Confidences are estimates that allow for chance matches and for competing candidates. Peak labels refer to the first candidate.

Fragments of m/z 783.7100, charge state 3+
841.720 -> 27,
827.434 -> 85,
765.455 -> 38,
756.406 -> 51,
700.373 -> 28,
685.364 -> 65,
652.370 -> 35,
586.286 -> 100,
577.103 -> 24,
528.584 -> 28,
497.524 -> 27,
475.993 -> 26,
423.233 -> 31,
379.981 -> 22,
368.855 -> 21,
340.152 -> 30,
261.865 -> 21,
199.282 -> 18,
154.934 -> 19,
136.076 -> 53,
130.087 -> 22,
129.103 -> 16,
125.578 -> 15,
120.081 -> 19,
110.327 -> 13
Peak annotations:
ion	m/z
y4	586.286
y5	685.364
y6	756.406
y7	827.434
y1-H2O	129.103
y1-NH3	130.087
b3-H2O	340.152
F immonium	120.081
Y immonium	136.076
Possible identities:
1. ELDPTNMTYITNQAAVYFEK selected as M+1: 0.55

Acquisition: The analysed material came from Homo sapiens. The protease here was trypsin. Tandem mass spectra were obtained by HCD.